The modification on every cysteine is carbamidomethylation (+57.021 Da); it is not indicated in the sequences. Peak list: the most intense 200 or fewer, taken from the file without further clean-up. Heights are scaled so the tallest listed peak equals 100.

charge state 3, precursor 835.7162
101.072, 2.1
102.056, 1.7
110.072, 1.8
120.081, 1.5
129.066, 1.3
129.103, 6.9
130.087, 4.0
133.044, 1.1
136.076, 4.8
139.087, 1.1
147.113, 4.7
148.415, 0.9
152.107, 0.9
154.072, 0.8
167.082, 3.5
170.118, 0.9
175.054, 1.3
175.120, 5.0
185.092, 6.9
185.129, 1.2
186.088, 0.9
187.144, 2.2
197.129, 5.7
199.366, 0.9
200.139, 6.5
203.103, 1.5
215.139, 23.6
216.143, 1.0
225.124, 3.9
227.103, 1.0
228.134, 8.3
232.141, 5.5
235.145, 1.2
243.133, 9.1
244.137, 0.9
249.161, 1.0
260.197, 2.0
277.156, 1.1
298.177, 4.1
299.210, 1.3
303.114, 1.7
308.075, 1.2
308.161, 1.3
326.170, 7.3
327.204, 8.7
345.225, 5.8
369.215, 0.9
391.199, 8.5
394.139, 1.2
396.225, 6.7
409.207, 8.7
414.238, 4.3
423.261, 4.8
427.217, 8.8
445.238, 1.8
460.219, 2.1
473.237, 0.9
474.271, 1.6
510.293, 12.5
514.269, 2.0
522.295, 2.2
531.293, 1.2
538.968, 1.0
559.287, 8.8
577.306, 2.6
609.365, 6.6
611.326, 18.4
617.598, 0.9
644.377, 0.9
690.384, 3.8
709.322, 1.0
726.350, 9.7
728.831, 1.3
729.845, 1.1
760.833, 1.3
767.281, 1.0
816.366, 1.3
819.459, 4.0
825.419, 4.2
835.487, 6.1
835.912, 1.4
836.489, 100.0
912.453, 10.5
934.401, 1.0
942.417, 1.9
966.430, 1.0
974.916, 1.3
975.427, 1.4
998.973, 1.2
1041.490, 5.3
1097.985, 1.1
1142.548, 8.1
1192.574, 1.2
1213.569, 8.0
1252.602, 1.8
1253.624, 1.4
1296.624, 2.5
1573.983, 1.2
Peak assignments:
- y1 +R, 175.120
- y2 +G, 232.141
- y3 +L, 345.225
- y4 +E, 474.271
- y5 +H, 611.326
- y6 +D, 726.350
- y7 +V, 825.419
- y8 +S, 912.453
- y9 +E, 1041.490
- y10 +T, 1142.548
- y11 +A, 1213.569
- y13²⁺ +CM(ox), 760.833
- b2 +EI, 243.133
- b4 +TT, 445.238
- y6-NH3, 709.322
- y12-CH4SO, 1296.624
- y13-CH4SO²⁺, 728.831
- b2-H2O, 225.124
- b3-H2O, 326.170
- b4-H2O, 427.217
- a1, 102.056
- a2, 215.139
- int(TT-H2O), 185.092
- int(LA), 185.129
- int(AN), 186.088
- int(TT), 203.103
- int(CM(ox)), 308.075
- imm(Q), 101.072
- imm(H), 110.072
- imm(C(cam)), 133.044
- a2+i, 216.143
- b2+i, 244.137
Candidates:
* EITTLANNQCM(ox)ATESVDHELGR	99%
PTMs: oxidation on M11; Chemical formula: C100H165N31O40S2; Calculated monoisotopic mass: 2504.1272 Da; Error: -0.2 ppm; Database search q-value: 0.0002; From protein: Histone-lysine N-methyltransferase EHMT1 (EHMT1, Q9H9B1); Residues: 531-552; Taxon: Homo sapiens; Order not fixed by the main ion series: E1-I2, L5-Q9, C10-M11

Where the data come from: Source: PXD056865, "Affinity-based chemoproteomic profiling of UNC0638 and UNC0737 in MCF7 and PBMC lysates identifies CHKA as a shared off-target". organism=Homo sapiens. Sample details: strain: MCF7; material: whole cell lysate; extract: affinity pull-down on immobilised UNC0965 (biotinylated UNC0638). Cleaved with trypsin. MS instrument: Q Exactive. The peak lists were processed by MaxQuant, which moves fragments of known charge to their 1+ m/z.